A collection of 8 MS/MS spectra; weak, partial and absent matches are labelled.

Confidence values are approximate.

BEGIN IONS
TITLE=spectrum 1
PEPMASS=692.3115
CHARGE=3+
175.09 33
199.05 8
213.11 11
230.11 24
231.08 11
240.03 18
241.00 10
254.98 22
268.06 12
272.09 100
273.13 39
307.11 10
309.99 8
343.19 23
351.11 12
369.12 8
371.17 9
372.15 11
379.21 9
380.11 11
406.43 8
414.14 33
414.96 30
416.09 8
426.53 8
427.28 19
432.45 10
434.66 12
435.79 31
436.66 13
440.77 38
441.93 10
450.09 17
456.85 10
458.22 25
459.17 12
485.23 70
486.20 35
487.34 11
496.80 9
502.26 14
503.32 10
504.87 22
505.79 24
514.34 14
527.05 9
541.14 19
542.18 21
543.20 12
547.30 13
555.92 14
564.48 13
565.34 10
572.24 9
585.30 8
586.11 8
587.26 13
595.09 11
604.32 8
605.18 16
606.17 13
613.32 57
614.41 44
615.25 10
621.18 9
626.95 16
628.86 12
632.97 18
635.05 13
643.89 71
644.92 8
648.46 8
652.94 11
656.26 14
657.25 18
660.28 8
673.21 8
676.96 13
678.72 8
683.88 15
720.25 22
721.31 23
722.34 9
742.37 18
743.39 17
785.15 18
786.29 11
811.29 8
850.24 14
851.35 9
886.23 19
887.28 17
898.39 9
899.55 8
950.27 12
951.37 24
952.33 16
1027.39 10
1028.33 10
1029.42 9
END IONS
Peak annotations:
y1: 175.09
y2: 272.09
b1: 343.19
y3: 371.17
b2: 414.14
y4: 458.22
b3: 485.23
b8-H3PO4^2: 514.34
a4: 585.30
y5-H2O: 587.26
y5: 605.18
b4: 613.32
y6: 720.25
b5: 742.37
b7-H3PO4: 898.39
y8: 950.27
Top candidate: [TMT6plex]-LAAQES[Phospho]SETEDM[Oxidation]SVPR
Certainty: 0.55
Other possibilities: [TMT6plex]-LAAQESS[Phospho]ETEDM[Oxidation]SVPR (prob. 0.35); [TMT6plex]-LAAQESSET[Phospho]EDM[Oxidation]SVPR (prob. 0.05)
Too few site-determining ions to place the modification firmly.
Precursor neutral mass: 2073.913 Da

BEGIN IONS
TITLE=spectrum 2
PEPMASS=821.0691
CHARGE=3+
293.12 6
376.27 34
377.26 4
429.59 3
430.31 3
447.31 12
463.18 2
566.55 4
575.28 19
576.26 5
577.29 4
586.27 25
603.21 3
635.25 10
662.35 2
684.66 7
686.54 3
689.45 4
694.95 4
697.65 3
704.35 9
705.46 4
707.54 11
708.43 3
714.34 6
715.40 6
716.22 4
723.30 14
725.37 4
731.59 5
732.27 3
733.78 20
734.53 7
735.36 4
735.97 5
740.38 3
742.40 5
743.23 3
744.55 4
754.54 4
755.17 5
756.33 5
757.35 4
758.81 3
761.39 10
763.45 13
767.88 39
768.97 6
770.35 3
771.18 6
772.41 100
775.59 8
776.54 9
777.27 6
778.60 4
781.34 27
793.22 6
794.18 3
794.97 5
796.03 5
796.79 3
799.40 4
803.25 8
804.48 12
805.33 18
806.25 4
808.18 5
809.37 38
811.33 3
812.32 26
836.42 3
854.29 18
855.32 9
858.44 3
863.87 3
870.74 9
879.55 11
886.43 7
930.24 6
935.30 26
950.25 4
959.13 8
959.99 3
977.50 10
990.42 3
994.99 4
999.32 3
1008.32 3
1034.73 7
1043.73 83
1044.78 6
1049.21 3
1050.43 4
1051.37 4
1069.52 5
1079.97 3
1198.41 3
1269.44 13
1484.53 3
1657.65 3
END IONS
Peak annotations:
y1: 376.27
y1 M+1: 377.26
y2: 447.31
y3: 575.28
y3 M+1: 576.26
y4: 704.35
y4 M+1: 705.46
b10^2: 707.54
b11-H2O^2: 733.78
y13^2: 804.48
y5: 805.33
y5 M+1: 806.25
b5-H2O: 836.42
b5: 854.29
b5 M+1: 855.32
y6-H2O: 858.44
b14^2: 879.55
y7: 977.50
b17^2: 1043.73
b7: 1050.43
b11: 1484.53
Top candidate: [TMT6plex]-SLS[Phospho]EQPVM[Oxidation]DTATATEQAK[TMT6plex]
Certainty: 0.85
Other possibilities: [TMT6plex]-S[Phospho]LSEQPVM[Oxidation]DTATATEQAK[TMT6plex] (prob. 0.10)
Too few site-determining ions to place the modification firmly.
Chemical formula: C94[13C]8H172N23[15N]2O40PS | Backbone bonds with an ion: 9 of 17 | Precursor neutral mass: 2460.185 Da

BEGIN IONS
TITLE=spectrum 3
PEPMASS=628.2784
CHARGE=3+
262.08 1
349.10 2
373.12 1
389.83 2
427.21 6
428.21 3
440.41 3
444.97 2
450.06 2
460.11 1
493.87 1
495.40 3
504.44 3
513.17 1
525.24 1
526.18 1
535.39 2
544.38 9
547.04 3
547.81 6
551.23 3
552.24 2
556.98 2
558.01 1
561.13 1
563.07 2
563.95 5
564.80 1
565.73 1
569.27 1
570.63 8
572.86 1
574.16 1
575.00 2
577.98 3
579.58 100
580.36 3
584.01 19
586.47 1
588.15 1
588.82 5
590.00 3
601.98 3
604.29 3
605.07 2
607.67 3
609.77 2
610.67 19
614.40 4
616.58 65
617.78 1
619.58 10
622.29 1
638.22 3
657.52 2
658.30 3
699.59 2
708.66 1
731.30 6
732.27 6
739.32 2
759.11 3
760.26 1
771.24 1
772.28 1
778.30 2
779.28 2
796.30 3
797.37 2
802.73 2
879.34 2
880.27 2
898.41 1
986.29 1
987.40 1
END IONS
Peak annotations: none
Top candidate: unassigned
Precursor neutral mass: 1881.813 Da

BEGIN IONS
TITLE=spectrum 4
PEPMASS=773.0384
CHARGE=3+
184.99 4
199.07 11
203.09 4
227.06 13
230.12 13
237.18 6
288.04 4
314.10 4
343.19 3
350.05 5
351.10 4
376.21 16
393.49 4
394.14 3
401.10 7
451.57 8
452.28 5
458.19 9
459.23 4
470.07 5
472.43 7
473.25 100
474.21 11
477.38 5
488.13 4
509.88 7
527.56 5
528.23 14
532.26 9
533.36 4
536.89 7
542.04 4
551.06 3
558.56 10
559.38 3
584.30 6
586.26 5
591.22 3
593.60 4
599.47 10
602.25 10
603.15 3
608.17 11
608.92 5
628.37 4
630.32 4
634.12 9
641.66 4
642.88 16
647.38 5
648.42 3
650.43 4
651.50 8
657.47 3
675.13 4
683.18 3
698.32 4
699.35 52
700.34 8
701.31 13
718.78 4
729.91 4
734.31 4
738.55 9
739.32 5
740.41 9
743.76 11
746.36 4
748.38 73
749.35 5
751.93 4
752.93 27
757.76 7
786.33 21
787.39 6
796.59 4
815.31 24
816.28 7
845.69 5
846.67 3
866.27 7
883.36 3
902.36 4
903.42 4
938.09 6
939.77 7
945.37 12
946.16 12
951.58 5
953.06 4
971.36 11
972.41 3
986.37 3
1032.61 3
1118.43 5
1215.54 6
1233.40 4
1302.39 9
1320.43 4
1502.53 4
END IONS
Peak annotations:
b1: 343.19
y1: 376.21
b2: 458.19
y2: 473.25
y2 M+1: 474.21
y3-H2O: 584.30
b3: 586.26
y3: 602.25
y3 M+1: 603.15
y4: 699.35
y4 M+1: 700.34
b4: 701.31
prec-H3PO4^3: 740.41
y11^2: 751.93
y5: 786.33
y5 M+1: 787.39
b5: 815.31
b5 M+1: 816.28
y13^2: 866.27
b6: 902.36
b7-H3PO4 or b15^2: 971.36
b8-H3PO4: 1118.43
b9-H3PO4: 1233.40
b10-H3PO4: 1320.43
y11: 1502.53
Top candidate: [TMT6plex]-IDQDNSS[Phospho]FDSLSPEPK[TMT6plex]
Certainty: 0.60
Other possibilities: [TMT6plex]-IDQDNSSFDS[Phospho]LSPEPK[TMT6plex] (prob. 0.30); [TMT6plex]-IDQDNSSFDSLS[Phospho]PEPK[TMT6plex] (prob. 0.05)
Too few site-determining ions to place the modification firmly.
Precursor neutral mass: 2316.093 Da

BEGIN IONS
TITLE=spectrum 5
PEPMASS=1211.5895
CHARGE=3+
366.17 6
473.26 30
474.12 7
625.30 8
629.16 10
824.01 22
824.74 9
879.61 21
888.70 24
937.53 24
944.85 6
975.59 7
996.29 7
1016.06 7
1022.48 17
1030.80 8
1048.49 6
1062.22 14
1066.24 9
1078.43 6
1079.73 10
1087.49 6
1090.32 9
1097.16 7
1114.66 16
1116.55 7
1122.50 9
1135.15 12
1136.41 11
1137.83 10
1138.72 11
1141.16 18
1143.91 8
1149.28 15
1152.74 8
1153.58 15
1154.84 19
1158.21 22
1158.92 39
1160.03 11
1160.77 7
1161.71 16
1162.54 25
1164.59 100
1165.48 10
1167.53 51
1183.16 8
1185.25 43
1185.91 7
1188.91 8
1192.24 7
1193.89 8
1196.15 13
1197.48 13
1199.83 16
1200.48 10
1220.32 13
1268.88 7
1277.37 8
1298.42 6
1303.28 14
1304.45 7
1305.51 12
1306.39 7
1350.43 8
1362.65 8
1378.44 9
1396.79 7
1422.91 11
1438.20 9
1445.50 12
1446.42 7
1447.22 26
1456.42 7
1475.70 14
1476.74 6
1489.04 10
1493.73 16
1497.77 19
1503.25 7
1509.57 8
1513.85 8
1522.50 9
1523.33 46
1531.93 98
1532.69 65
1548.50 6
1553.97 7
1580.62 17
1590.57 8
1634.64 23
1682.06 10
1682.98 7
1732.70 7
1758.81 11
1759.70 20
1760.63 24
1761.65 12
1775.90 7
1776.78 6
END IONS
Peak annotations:
y2: 473.26
y2 M+1: 474.12
b4: 629.16
b13^2: 824.01
y12^2: 937.53
y13-H3PO4^2: 944.85
y14^2: 1022.48
y15-H3PO4^2: 1030.80
b7: 1062.22
y15^2: 1079.73
b18-H2O^2: 1122.50
y16^2: 1136.41
y17^2: 1164.59
y6-H2O: 1167.53
y6: 1185.25
b19^2: 1196.15
b9: 1305.51
b9 M+1: 1306.39
b10: 1362.65
y21^2: 1422.91
b11: 1475.70
b11 M+1: 1476.74
y22-H2O^2: 1493.73
b24-H3PO4^2 or y24-H3PO4^2: 1531.93
y11-H2O: 1758.81
b14: 1759.70
b14 M+1: 1760.63
y12-H3PO4: 1775.90
Top candidate: [TMT6plex]-ENGVC[Carbamidomethyl]C[Carbamidomethyl]LDQGINGLPEFEEGSK[TMT6plex]TS[Phospho]PK[TMT6plex]
Certainty: 0.80
Other possibilities: [TMT6plex]-ENGVC[Carbamidomethyl]C[Carbamidomethyl]LDQGINGLPEFEEGSK[TMT6plex]T[Phospho]SPK[TMT6plex] (prob. 0.10); [TMT6plex]-ENGVC[Carbamidomethyl]C[Carbamidomethyl]LDQGINGLPEFEEGS[Phospho]K[TMT6plex]TSPK[TMT6plex] (prob. 0.10)
Too few site-determining ions to place the modification firmly.
Precursor neutral mass: 3631.747 Da

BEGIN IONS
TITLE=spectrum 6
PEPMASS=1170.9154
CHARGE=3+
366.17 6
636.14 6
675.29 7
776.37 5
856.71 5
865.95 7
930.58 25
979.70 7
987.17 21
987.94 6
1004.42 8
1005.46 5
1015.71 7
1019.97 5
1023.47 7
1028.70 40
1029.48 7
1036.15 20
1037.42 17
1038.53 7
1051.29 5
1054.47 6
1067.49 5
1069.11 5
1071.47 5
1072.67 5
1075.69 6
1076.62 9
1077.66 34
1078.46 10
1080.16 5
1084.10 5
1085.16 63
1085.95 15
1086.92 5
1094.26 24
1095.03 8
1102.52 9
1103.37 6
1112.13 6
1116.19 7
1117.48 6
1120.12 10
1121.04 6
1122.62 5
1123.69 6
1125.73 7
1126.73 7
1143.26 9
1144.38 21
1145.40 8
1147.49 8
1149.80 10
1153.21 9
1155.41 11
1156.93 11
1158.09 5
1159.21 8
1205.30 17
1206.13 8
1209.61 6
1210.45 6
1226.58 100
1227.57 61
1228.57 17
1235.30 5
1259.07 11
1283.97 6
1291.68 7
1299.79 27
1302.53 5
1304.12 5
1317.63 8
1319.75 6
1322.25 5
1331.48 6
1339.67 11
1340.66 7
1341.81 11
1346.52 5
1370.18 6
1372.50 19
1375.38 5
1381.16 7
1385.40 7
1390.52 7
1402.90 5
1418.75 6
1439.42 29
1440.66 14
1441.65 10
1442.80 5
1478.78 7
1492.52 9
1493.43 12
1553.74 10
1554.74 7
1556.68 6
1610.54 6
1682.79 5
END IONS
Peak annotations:
b3: 636.14
y6: 675.29
b5-H3PO4: 776.37
b14-H3PO4^2: 865.95
b15-H3PO4^2: 930.58
b16-H3PO4^2 or b6: 987.17
b7-H3PO4: 1004.42
b7-H3PO4 M+1: 1005.46
b16^2: 1036.15
b17-H3PO4^2: 1037.42
b17-H2O^2: 1077.66
b18-H3PO4^2: 1094.26
b18^2: 1143.26
b8-H2O: 1155.41
y22^2: 1205.30
y11: 1226.58
y11 M+1: 1227.57
y12: 1339.67
y12 M+1: 1340.66
b23^2: 1418.75
y13: 1440.66
y13 M+1: 1441.65
b12-H3PO4: 1492.52
y14: 1553.74
y14 M+1: 1554.74
y15: 1682.79
Top candidate: [TMT6plex]-GYWAS[Phospho]LDASTQTTHELTIPNNLIGC[Carbamidomethyl]IIGR
Certainty: 0.95
Chemical formula: C148[13C]4H242N40[15N]O50PS | Backbone bonds with an ion: 8 of 28 | Precursor neutral mass: 3509.724 Da

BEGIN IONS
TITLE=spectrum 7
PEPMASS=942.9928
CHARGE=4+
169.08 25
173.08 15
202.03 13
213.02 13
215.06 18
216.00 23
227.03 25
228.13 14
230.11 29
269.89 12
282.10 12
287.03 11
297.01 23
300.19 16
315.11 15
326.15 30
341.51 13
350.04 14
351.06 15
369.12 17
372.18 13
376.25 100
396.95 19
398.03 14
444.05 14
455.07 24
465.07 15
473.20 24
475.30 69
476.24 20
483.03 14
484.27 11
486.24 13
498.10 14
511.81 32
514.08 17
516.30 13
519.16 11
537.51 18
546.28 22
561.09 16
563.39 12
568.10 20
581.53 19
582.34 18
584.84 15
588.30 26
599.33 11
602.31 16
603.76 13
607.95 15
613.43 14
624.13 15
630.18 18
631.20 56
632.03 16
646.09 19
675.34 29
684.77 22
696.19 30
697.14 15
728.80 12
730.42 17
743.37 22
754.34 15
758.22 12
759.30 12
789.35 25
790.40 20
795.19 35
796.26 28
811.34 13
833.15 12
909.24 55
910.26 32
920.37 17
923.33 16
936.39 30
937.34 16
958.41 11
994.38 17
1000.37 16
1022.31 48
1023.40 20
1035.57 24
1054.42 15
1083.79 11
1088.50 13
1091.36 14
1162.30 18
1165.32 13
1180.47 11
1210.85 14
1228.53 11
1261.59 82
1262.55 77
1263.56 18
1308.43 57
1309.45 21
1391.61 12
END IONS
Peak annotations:
y1: 376.25
b1: 396.95
y2: 475.30
y2 M+1: 476.24
b7^2: 511.81
y3: 588.30
y9^2: 631.20
y4: 675.34
b4: 696.19
b4 M+1: 697.14
y5: 789.35
b5: 795.19
b6-H3PO4: 811.34
b6: 909.24
b6 M+1: 910.26
b16-H3PO4^2: 920.37
y6: 936.39
y6 M+1: 937.34
a7: 994.38
b7: 1022.31
b7 M+1: 1023.40
y7: 1035.57
b8-H2O: 1091.36
b9: 1180.47
y9: 1261.59
y9 M+1: 1262.55
b10: 1308.43
b10 M+1: 1309.45
Top candidate: [TMT6plex]-S[Phospho]PSDVNISAQPALSNFISQLEPEVFNSLVK[TMT6plex]
Certainty: 0.70
Other possibilities: [TMT6plex]-SPS[Phospho]DVNISAQPALSNFISQLEPEVFNSLVK[TMT6plex] (prob. 0.30)
Too few site-determining ions to place the modification firmly.
Precursor neutral mass: 3767.942 Da

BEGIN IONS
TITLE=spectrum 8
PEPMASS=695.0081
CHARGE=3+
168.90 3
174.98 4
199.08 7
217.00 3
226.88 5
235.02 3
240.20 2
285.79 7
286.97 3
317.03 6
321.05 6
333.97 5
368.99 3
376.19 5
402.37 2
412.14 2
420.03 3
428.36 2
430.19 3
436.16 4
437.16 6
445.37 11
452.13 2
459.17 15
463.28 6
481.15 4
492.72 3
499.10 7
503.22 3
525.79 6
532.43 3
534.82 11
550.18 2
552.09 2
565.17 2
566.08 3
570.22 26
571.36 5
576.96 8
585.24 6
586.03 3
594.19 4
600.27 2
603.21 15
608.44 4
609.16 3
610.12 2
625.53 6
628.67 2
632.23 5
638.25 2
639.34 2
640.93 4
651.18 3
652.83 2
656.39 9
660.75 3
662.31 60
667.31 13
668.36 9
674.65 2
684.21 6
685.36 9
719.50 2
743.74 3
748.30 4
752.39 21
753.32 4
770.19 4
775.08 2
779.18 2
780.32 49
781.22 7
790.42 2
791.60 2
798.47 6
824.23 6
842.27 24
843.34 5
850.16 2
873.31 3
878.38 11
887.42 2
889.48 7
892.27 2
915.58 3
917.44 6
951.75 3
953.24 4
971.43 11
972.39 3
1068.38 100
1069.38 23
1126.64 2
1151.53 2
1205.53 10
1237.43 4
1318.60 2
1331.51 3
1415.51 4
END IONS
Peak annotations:
y1: 174.98
b1: 317.03
b2: 430.19
y3: 437.16
b7-H3PO4^2: 459.17
y8^2: 534.82
b4-H3PO4: 570.22
b4-H3PO4 M+1: 571.36
y9^2: 603.21
prec-H3PO4^3: 662.31
b5-H3PO4: 667.31
b12-H3PO4^2: 775.08
b6-H3PO4: 780.32
b6-H3PO4 M+1: 781.22
y6: 842.27
y6 M+1: 843.34
b6: 878.38
b7-H3PO4: 917.44
y7: 971.43
y7 M+1: 972.39
y8: 1068.38
y8 M+1: 1069.38
y9: 1205.53
y10: 1318.60
y11: 1415.51
Top candidate: [TMT6plex]-SLS[Phospho]APLHPEFEEVYR
Certainty: 0.95
Chemical formula: C89[13C]4H141N21[15N]O30P | Backbone bonds with an ion: 10 of 14 | Precursor neutral mass: 2082.002 Da

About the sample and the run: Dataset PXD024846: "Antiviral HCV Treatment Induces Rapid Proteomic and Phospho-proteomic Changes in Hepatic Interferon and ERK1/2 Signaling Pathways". Sample from Homo sapiens. The instrument used was Orbitrap Fusion. Fragments were measured at unit resolution, so match them within 0.5 m/z.